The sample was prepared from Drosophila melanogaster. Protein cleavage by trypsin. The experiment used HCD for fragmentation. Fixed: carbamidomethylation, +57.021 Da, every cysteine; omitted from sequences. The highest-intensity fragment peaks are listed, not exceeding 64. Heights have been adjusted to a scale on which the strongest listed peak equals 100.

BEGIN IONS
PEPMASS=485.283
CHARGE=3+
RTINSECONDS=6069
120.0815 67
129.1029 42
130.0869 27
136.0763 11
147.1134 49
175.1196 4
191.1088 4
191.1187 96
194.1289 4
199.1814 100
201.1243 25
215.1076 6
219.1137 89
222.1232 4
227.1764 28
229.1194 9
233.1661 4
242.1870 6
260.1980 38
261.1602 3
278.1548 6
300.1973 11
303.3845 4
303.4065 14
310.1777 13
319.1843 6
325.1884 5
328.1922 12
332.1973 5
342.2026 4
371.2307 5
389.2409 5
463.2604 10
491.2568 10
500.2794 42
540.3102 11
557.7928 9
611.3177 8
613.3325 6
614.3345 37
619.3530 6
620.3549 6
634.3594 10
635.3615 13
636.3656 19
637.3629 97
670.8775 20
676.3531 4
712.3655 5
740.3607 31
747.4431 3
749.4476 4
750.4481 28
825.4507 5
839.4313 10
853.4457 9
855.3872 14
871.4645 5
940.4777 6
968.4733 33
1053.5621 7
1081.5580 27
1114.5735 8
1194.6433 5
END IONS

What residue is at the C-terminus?
Lysine (K)

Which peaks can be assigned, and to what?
{"147.1134": "y1+", "260.1980": "y2+", "389.2409": "y3+", "500.2794": "y8++", "1114.5735": "y9+", "557.7928": "y9++", "614.3345": "y10++", "670.8775": "y11++", "227.1764": "b2+", "1194.6433": "b10+", "129.1029": "y1-H2O+", "130.0869": "y1-NH3+", "242.1870": "y2-H2O+", "371.2307": "y3-H2O+", "199.1814": "a2+", "342.2026": "internal LID"}

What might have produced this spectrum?
- LLIDVREPEELK [99%]

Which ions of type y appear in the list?
y1, y2, y3, y8, y9, y10 and y11.

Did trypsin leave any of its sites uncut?
Uncut after R6; total 1.

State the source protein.
Uncharacterized protein, isoform C (BcDNA:RE30346, Q9VCD9), residues 58 to 69.